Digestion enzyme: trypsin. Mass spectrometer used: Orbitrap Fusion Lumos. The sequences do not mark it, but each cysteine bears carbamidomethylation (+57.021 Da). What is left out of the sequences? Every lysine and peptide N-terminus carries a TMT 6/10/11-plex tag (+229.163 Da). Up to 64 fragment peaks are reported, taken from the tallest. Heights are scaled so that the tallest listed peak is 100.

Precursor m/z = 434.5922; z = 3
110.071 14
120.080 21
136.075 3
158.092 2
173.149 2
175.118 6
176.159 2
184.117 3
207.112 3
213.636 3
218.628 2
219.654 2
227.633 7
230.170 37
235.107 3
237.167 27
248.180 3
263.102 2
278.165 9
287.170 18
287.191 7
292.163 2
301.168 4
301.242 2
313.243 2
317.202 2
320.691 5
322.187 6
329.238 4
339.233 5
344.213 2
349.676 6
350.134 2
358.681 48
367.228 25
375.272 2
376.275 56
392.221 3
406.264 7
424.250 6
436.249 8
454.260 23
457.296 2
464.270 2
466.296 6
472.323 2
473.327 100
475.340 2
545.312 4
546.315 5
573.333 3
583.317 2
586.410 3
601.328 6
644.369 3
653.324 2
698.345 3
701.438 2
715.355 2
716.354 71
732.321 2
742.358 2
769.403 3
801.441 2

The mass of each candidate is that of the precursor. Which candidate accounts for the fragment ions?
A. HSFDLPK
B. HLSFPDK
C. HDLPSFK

A: HSFDLPK.

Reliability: almost certain
Annotated peaks: 376.28 (y1+), 473.33 (y2+), 237.17 (y2++), 586.41 (y3+), 701.44 (y4+), 367.23 (b1+), 184.12 (b1++), 454.26 (b2+), 227.63 (b2++), 601.33 (b3+), 301.17 (b3++), 716.35 (b4+), 358.68 (b4++), 436.25 (b2-H2O+), 218.63 (b2-H2O++), 583.32 (b3-H2O+), 292.16 (b3-H2O++), 698.35 (b4-H2O+), 349.68 (b4-H2O++), 339.23 (a1+), 573.33 (a3+), 207.11 (internal SF-CO), 235.11 (internal SF), 263.10 (internal FD), 350.13 (internal SFD), 110.07 (imm H), 120.08 (imm F), 230.17 (cleaved tag)